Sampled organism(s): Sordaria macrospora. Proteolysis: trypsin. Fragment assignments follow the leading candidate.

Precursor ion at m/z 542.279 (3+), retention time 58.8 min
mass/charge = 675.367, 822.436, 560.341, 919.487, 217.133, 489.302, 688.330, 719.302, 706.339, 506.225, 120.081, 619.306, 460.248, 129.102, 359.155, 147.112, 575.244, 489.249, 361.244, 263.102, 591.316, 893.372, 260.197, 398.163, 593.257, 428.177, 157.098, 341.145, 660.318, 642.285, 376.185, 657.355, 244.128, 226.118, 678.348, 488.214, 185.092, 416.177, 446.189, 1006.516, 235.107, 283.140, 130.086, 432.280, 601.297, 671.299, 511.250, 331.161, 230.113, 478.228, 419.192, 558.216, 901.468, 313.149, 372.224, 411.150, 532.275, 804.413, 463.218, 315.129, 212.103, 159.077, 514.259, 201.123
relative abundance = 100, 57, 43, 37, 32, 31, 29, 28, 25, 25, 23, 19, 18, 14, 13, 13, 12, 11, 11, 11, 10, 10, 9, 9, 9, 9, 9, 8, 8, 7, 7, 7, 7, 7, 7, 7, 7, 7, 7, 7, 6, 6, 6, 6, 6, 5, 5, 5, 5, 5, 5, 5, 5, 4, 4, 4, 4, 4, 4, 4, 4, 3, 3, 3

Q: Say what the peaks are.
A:
120.081	imm. F
129.102	y(1)-H2O
130.086	y(1)-NH3
147.112	y(1)
157.098	internal SP-CO
185.092	internal SP
201.123	internal IS
212.103	internal GAT-H2O
226.118	b(2)-H2O
230.113	internal GAT
235.107	internal DF-CO
244.128	b(2)
260.197	y(2)
263.102	internal DF
315.129	internal DAGA
331.161	a(3)
341.145	b(3)-H2O
359.155	b(3)
361.244	y(3)
376.185	internal DFI
432.280	y(4)
460.248	y(9)²⁺
463.218	internal DFIS
478.228	a(4)
488.214	b(4)-H2O
489.302	y(5)
506.225	b(4)
560.341	y(6)
591.316	a(5)
601.297	b(5)-H2O
619.306	b(5)
657.355	y(7)-H2O
675.367	y(7)
678.348	a(6)
688.330	b(6)-H2O
706.339	b(6)
804.413	y(8)-H2O
822.436	y(8)
901.468	y(9)-H2O
919.487	y(9)
1006.516	y(10)

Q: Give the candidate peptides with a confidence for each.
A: DKDFISPFDAGATIK 99%

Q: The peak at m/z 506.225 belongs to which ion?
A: The ion at m/z 506.225 is b(4), corresponding to the first 4 residues (DKDF), charge 1+.

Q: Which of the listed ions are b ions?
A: b2, b3, b4, b5 and b6.

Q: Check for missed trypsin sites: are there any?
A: 1, on the C-terminal side of K2.